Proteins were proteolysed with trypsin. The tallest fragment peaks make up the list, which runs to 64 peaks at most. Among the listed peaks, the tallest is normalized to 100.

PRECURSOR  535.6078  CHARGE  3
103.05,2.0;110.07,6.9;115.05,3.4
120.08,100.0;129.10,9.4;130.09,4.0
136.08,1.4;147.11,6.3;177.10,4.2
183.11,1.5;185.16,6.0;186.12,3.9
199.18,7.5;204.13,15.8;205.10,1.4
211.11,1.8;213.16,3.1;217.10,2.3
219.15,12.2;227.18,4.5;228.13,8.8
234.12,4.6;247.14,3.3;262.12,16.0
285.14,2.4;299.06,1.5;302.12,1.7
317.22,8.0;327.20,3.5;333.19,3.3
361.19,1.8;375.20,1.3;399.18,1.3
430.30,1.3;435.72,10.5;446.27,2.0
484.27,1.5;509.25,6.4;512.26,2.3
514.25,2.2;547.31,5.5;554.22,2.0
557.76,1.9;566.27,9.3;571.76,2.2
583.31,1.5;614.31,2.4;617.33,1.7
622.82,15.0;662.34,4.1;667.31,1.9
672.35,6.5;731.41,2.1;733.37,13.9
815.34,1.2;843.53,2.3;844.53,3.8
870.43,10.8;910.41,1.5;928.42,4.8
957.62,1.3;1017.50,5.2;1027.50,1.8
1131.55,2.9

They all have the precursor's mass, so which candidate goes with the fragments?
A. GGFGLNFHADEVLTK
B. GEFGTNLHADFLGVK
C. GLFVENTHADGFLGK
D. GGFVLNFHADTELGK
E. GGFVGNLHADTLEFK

Option D: GGFVLNFHADTELGK. Matching the b and y ions to the spectrum gives 4 for A, 1 for B, 3 for C, 17 for D and 6 for E.

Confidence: near certain, 99%
Marked peaks:
imm(F) 120.08
b3 262.12
y2 204.13
y11++ 622.82
y7 733.37
internal-FV-CO 219.15
y8 870.43
y8++ 435.72
y1-H2O 129.10
y10++ 566.27
internal-LN 228.13
y3 317.22
imm(H) 110.07
y12++ 672.35
y9++ 509.25
y1 147.11
internal-VL-CO 185.16
y5 547.31
y9 1017.50
a3 234.12
internal-GF-CO 177.10
y6 662.34
y1-NH3 130.09
y2-H2O 186.12
internal-VLN 327.20
b2 115.05
internal-FV 247.14
a4 333.19
internal-VL 213.16
y10 1131.55
internal-FH 285.14
y11-NH3++ 614.31
internal-LNFH 512.26
b11-NH3++ 571.76
y10-NH3++ 557.76
b4 361.19
internal-GF 205.10
internal-NFH 399.18